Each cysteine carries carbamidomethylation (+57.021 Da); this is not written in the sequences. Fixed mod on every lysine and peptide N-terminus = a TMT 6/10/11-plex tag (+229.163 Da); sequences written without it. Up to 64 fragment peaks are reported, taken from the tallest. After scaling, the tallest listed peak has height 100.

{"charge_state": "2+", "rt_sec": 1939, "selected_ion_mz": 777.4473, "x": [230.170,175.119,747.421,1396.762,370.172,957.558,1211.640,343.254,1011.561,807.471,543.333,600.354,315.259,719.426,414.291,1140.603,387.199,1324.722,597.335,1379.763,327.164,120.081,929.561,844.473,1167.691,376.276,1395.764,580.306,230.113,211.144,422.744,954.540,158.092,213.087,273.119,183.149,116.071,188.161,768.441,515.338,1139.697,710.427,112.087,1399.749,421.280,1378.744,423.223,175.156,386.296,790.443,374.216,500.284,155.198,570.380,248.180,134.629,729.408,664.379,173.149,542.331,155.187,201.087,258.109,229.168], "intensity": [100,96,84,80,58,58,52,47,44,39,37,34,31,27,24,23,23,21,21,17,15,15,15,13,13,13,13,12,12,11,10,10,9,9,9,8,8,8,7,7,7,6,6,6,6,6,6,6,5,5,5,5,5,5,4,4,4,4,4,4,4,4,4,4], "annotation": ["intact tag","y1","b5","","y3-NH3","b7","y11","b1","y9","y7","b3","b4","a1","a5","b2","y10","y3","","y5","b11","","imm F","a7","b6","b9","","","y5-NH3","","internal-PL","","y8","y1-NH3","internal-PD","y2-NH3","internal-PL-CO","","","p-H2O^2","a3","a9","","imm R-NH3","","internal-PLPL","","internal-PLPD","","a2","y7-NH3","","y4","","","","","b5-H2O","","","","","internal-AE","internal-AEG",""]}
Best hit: LAEGFPLPLPDR
How sure: 99%
Alternatives: none close
PTMs: only the fixed ones; Chemical formula: C70[13C]4H117N16[15N]O19; Monoisotopic mass: 1552.8816 Da; Mass error: -1.0 ppm; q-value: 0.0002; Protein: Bactericidal permeability-increasing protein (CDK5RAP1, A0A8V0YR14); Protein positions: 489-500; Protein's organism: Gallus gallus; Stretches of unproven order: P10-D11

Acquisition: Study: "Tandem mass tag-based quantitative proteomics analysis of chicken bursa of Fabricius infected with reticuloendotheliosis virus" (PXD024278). The sample under study is from Gallus gallus. Experimental condition: strain: specific-pathogen-free chicken; material: bursa of Fabricius; fraction: 5. The peptides come from proteins digested with trypsin. Note that the data were acquired on Q Exactive Plus with HCD fragmentation.